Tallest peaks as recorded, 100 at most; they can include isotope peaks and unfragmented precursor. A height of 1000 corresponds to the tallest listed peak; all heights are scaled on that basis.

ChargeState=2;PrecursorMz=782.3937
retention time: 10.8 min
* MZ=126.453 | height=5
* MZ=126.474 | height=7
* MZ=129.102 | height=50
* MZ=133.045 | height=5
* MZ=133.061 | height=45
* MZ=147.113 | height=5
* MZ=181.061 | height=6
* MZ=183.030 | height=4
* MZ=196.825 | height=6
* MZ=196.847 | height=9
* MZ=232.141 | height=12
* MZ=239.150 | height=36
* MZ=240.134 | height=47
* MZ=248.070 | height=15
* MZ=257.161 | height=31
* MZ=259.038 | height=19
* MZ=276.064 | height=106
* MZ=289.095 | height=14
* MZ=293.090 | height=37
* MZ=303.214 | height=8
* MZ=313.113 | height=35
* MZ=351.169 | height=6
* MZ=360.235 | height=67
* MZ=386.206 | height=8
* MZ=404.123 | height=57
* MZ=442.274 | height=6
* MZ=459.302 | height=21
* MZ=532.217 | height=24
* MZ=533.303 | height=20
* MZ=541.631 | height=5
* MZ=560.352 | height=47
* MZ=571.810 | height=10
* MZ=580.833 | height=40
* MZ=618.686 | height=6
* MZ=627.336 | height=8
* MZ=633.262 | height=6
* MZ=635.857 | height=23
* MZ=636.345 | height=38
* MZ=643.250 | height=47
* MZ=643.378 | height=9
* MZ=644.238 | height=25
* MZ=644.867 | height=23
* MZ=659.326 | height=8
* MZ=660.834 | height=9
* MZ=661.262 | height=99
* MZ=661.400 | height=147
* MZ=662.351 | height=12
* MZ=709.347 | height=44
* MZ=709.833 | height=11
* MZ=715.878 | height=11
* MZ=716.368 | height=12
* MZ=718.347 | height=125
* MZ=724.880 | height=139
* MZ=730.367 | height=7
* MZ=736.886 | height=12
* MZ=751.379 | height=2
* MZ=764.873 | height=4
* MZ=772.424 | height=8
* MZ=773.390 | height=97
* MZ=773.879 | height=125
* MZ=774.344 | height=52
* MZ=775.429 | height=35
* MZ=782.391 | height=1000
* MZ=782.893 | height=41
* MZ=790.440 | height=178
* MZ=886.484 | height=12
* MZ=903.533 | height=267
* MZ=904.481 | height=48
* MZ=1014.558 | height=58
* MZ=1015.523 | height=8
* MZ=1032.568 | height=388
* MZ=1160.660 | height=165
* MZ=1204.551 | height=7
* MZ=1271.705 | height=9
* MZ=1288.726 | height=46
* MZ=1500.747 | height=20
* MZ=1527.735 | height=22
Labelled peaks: y1-H2O (129.102), imm(C(cam)) (133.045), y1 (147.113), a2 (248.070), internal-QK (257.161), b2 (276.064), internal-C(+57.02)Q (289.095), y2 (303.214), y3 (360.235), internal-QKE (386.206), b3 (404.123), y4-NH3 (442.274), y4 (459.302), b4 (532.217), y5 (560.352), y10^2+ (580.833), a5 (633.262), y11-H2O^2+ (635.857), y11-NH3^2+ (636.345), b5-H2O (643.250), b5-NH3 (644.238), y11^2+ (644.867), b5 (661.262), y6 (661.400), b12^2+ (709.347), y12-H2O^2+ (715.878), y12-NH3^2+ (716.368), y12^2+ (724.880), y7-H2O (772.424), parent-H2O^2+ (773.390), parent-NH3^2+ (773.879), b6 (774.344), parent^2+ (782.391), parent^2+ isotope (782.893), y7 (790.440), y8 (903.533), y9-H2O (1014.558), y9 (1032.568), y10 (1160.660), b10 (1204.551), y11-NH3 (1271.705), y11 (1288.726)
Rank 1: DC(+57.02)QKELETTVGRK (prob. 0.99)
PTMs: carbamidomethylation on C2
Monoisotopic mass: 1562.7723 Da
Precursor mass error: +0.4 ppm
Intensity explained: 84%
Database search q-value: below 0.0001
Observed mass: 1562.773 Da

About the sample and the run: Derived from Sordaria macrospora. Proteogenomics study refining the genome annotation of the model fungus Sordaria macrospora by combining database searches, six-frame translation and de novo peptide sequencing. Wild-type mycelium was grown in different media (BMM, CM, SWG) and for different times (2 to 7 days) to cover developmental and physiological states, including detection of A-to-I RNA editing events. Mycelium ground in liquid nitrogen, buffer extraction, ethanol precipitation, trypsin or GluC digestion; fractionated peptides on Ultimate 3000 nanoLC with Q Exactive HF, or unfractionated on Orbitrap Fusion Lumos for label-free quantification and PRM; PEAKS searches. Recorded for this sample: strain: R19027 (wild type); genotype: wild type; genome: PRJNA391581; material: mycelium; time: 7 days; medium: BMM liquid medium; method: trypsin digestion, pH 8. Digestion was done with trypsin.